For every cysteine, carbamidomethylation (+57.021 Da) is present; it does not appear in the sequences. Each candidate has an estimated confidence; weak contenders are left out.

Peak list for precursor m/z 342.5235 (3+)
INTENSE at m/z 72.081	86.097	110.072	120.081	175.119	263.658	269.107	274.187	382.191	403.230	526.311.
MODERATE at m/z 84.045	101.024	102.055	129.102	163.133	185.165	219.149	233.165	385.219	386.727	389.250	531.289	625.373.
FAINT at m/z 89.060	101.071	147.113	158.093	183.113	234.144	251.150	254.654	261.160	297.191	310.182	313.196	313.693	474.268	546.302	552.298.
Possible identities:
  MHLLGAEVR (prob. 99%)
Mods: none
Monoisotopic mass: 1024.5488 Da
Precursor error: -0.1 ppm
Share of listed intensity explained: 59%
Backbone bonds with an ion: 7 of 8
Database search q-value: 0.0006
Protein: Tryptophan synthase beta chain (trpB, P56142)
Protein's organism: Helicobacter pylori
Peak assignments: 72.081 -> V immonium; 84.045 -> E-H2O immonium; 86.097 -> L/I immonium; 102.055 -> E immonium; 110.072 -> H immonium; 158.093 -> y1-NH3; 175.119 -> y1; 251.150 -> int. HL; 269.107 -> b2; 274.187 -> y2; 382.191 -> b3; 385.219 -> y3-H2O; 403.230 -> y3; 474.268 -> y4; 531.289 -> y5; 552.298 -> b5

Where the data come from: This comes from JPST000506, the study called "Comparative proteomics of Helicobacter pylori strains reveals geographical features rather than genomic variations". Sample details: organism: Helicobacter pylori. The digest was prepared with trypsin.